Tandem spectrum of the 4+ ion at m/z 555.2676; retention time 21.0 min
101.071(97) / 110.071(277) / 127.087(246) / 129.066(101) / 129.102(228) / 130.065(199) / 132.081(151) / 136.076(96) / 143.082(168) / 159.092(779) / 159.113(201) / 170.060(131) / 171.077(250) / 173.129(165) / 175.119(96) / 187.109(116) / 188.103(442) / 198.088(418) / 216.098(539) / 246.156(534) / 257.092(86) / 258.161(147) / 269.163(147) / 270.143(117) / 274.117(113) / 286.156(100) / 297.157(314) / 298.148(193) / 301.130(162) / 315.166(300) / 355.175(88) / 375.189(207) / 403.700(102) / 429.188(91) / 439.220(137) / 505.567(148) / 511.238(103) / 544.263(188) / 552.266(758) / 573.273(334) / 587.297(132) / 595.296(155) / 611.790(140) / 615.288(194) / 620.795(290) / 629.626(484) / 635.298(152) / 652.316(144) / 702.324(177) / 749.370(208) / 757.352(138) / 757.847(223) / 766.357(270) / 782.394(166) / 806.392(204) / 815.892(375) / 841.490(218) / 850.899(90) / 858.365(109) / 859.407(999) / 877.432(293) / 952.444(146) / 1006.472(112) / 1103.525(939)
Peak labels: 175.119 is y1 +R; 246.156 is y2 +A; 595.296 is y5 +PHD; 298.148 is y5²⁺; 652.316 is y6 +G; 749.370 is y7 +P; 375.189 is y7²⁺; 806.392 is y8 +G; 403.700 is y8²⁺; 877.432 is y9 +A; 439.220 is y9²⁺; 1006.472 is y10 +E; 1103.525 is y11 +P; 552.266 is y11²⁺; 620.795 is y12²⁺ +H; 702.324 is y13²⁺ +Y; 766.357 is y14²⁺ +Q; 511.238 is y14³⁺; 815.892 is y15²⁺ +V; 544.263 is y15³⁺; 859.407 is y16²⁺ +S; 573.273 is y16³⁺; 952.444 is y17²⁺ +W; 635.298 is y17³⁺; 216.098 is b2 +NT; 315.166 is b3 +V; 611.790 is y12-H2O²⁺; 757.352 is y14-H2O²⁺; 757.847 is y14-NH3²⁺; 850.899 is y16-NH3²⁺; 198.088 is b2-H2O; 297.157 is b3-H2O; 188.103 is a2; 129.066 is AG internal; 159.113 is SV-CO internal; 187.109 is SV internal; 258.161 is VW-CO internal; 274.117 is WS internal; 286.156 is VW internal; 301.130 is YH internal; 429.188 is QYH internal; 101.071 is immonium Q; 110.071 is immonium H; 136.076 is immonium Y; 159.092 is immonium W
Candidate: NTVWSVQYHPEAGPGPHDAR (99%)
Mods: none
Molecular formula: C98H140N30O30
Calculated mass: 2217.0352 Da
Error: +2.8 ppm
Share of listed intensity explained: 78%
Bonds covered: 16 of 19
Source protein: Carbamoyl phosphate synthase small chain (carA, Q6LWW5)
Precursor neutral mass: 2217.041 Da
Order not fixed by the main ion series: N1-T2, P16-D18

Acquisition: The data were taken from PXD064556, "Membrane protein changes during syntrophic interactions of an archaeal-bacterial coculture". Species listed for the study: Nitratidesulfovibrio vulgaris str. Hildenborough and Methanococcus maripaludis S2. Experimental condition: treatment: monoculture; material: whole cells; medium: CCMA medium, anaerobic, 37 °C; time: stationary phase. The digest was prepared with trypsin. These are HCD spectra acquired on Orbitrap Exploris 480.